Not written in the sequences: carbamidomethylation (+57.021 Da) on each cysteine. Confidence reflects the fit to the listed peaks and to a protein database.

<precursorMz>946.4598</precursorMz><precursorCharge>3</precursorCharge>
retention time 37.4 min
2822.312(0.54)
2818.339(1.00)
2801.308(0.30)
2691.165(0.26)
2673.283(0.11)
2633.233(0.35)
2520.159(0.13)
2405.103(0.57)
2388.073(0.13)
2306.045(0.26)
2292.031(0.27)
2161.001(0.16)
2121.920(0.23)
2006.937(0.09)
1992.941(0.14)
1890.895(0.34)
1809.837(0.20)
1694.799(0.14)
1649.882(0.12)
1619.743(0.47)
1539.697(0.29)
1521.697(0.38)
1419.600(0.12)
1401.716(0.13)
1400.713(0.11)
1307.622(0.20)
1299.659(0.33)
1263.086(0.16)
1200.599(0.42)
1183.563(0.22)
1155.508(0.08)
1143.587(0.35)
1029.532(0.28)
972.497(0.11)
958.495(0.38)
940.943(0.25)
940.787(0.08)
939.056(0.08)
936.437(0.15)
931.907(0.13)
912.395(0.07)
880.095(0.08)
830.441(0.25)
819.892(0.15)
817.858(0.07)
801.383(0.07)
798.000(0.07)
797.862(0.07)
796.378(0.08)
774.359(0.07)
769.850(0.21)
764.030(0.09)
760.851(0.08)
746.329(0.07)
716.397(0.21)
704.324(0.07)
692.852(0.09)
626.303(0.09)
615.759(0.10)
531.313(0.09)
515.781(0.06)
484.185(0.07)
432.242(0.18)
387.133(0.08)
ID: SLGSAHTAVFYDGMTVGNAQNGQVDLGK
Confidence in the match: 0.90
Also possible: none close
Mods: none
Chemical formula: C121H189N35O42S
Precursor neutral mass: 2836.358 Da
Marked peaks: y4 = 432.24 | y5 = 531.31 | y7 = 716.40 | b15-H2O++ = 760.85 | b15++ = 769.85 | y8 = 830.44 | b19-NH3++ = 931.91 | precursor-NH3+++ = 940.79 | y9 = 958.50 | y10 = 1029.53 | y11 = 1143.59 | y12-NH3 = 1183.56 | y12 = 1200.60 | y13 = 1299.66 | y14 = 1400.71 | y14 isotope = 1401.72 | b16-H2O = 1619.74 | b17 = 1694.80 | b22-H2O = 2161.00 | b24-H2O = 2388.07 | y23-NH3 = 2405.10 | b27-H2O = 2673.28

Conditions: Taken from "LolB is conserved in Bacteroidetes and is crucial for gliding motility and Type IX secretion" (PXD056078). The sample material stems from Flavobacterium johnsoniae. For digestion, trypsin was used. Spectra from timsTOF Pro.